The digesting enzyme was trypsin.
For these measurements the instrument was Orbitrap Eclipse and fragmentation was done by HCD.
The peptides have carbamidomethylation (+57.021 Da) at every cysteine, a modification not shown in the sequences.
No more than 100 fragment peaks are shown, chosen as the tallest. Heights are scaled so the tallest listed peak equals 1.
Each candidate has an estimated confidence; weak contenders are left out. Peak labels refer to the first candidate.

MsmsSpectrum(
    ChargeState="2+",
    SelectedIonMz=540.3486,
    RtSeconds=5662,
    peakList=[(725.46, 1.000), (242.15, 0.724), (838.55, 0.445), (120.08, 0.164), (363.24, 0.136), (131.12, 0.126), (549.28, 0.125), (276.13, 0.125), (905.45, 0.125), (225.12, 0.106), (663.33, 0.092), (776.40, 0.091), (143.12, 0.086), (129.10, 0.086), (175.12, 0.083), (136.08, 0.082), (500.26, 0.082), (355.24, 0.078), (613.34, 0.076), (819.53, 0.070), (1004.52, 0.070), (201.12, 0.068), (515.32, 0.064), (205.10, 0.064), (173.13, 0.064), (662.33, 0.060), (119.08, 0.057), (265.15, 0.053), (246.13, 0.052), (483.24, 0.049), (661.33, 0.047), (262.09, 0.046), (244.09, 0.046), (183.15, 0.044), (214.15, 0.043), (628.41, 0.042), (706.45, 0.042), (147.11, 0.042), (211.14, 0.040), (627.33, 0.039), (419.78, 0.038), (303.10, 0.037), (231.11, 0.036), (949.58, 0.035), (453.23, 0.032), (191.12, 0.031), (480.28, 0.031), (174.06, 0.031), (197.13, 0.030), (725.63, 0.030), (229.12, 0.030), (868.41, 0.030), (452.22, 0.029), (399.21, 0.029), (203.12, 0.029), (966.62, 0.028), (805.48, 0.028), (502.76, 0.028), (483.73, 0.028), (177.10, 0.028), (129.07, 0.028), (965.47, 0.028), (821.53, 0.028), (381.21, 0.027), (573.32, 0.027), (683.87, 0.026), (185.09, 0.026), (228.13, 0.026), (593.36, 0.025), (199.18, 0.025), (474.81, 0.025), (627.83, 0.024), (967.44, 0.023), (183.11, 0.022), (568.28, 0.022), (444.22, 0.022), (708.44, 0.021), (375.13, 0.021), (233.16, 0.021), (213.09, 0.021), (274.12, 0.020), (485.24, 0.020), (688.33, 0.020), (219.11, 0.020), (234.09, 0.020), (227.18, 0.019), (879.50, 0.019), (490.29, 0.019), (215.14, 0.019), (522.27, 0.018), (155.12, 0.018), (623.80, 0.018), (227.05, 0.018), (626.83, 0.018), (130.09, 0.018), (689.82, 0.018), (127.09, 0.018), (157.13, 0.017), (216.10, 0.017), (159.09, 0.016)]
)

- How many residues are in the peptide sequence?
  Its length is 9 residues.

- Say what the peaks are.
  175.12 = y1, 515.32 = y4, 628.41 = y5, 725.46 = y6, 363.24 = y6++, 838.55 = y7, 419.78 = y7++, 966.62 = y8, 242.15 = b2, 355.24 = b3, 708.44 = y6-NH3, 821.53 = y7-NH3, 949.58 = y8-NH3, 225.12 = b2-NH3, 214.15 = a2, 183.15 = LP-CO internal, 211.14 = LP internal, 228.13 = VQ internal

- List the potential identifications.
  1. IQLPIVQLR - high, 99%
Probable co-eluting peptide: AGLNEMVEYITHSR, 3+, precursor 540.60. Ions: 129.07 = b2, 500.26 = y4, 613.34 = y5, 776.40 = y6, 905.45 = y7, 1004.52 = y8